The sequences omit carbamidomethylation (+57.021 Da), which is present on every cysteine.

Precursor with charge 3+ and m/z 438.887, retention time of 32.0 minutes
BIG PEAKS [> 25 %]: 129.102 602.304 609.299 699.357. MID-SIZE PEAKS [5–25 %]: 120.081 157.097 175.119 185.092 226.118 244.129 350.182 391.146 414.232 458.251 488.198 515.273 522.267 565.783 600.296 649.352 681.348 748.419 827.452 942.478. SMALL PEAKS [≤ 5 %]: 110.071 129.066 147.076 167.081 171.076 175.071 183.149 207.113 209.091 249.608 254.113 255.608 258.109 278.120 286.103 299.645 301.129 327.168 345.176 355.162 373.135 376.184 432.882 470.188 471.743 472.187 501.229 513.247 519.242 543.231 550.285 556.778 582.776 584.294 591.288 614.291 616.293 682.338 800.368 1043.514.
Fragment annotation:
699.357 → y6
609.299 → y11++
602.304 → y5
565.783 → y10++
157.097 → a2
350.182 → y6++
515.273 → y4
185.092 → b2
244.129 → a3
414.232 → y7++
488.198 → b5
175.119 → y1
600.296 → y11-H2O++
827.452 → y7
522.267 → y9++
942.478 → y8
458.251 → y3
391.146 → internal SSTD
681.348 → y6-H2O
175.071 → internal SS
327.168 → internal TDK-H2O
556.778 → y10-H2O++
432.882 → parent-H2O+++
616.293 → b6
254.113 → b3-H2O
167.081 → b2-H2O
345.176 → internal TDK
471.743 → y8++
470.188 → b5-H2O
355.162 → b4-H2O
584.294 → y5-H2O
147.076 → internal SS-CO
299.645 → b6-H2O++
Leading candidate: PSSTDKPSGPWR
Match probability: 0.99
Calculated monoisotopic mass: 1313.6364 Da | Source protein: Angiopoietin-related protein 2 (ANGPTL2, Q9UKU9) | Location: 265-276 | Observed mass: 1313.639 Da | Residues the ladder does not order: P10-W11

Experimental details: The sample originates from Homo sapiens. Ions fragmented via HCD.